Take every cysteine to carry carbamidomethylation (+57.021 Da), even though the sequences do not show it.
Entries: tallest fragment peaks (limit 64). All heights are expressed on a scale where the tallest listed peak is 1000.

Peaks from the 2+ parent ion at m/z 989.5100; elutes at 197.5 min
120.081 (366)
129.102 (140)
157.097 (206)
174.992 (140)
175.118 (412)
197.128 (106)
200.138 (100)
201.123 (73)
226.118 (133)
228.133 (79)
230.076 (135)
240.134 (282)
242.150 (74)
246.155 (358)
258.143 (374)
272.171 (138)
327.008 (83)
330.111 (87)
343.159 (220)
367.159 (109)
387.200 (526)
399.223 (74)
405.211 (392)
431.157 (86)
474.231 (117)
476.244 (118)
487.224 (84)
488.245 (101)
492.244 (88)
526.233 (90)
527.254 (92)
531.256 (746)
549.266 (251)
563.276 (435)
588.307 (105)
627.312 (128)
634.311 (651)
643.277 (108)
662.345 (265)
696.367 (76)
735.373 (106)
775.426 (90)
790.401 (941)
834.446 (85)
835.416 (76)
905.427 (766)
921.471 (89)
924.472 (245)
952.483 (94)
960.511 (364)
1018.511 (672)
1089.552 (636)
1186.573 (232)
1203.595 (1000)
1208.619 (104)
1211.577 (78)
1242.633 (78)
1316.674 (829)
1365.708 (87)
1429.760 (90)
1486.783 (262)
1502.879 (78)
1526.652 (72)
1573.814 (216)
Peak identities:
mz,ion
1203.595,y(12)
790.401,y(8)
1316.674,y(13)
905.427,y(9)
531.256,b(5)-H2O
1018.511,y(10)
634.311,y(6)
1089.552,y(11)
387.200,b(3)-H2O
563.276,y(5)
175.118,y(1)
405.211,b(3)
258.143,b(2)
120.081,imm(F)
960.511,b(9)
246.155,y(2)
240.134,b(2)-H2O
662.345,b(6)
1486.783,y(15)
549.266,b(5)
1186.573,y(12)-NH3
343.159,DGVA internal
1573.814,y(16)
157.097,b(1)
129.102,a(1)
476.244,y(4)
474.231,b(4)-H2O
200.138,LN-CO internal
1429.760,y(14)
775.426,b(7)
492.244,b(4)
228.133,LN internal
Peptide: [Carbamyl]-LTFSGLLNALDGVASTEAR [0.99]
Modifications: carbamylation on the N-terminus
Formula: C85H140N24O30
Theoretical neutral mass: 1977.0167 Da
Matched intensity: 79%
Bonds covered: 16 of 18
Source protein: Mitochondrial chaperone BCS1 (BCS1L, Q9Y276)
Position in protein: 307-325
Protein's organism: Homo sapiens
Residues whose order the peaks leave open: G12-V13, T16-E17

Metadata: Species: Homo sapiens. Recorded for this sample: run type: fraction series; strain: HEK293; material: cells; dose: 1 mg peptide; fraction: 01. Peptides were generated by digestion with trypsin. The fragments were produced by HCD.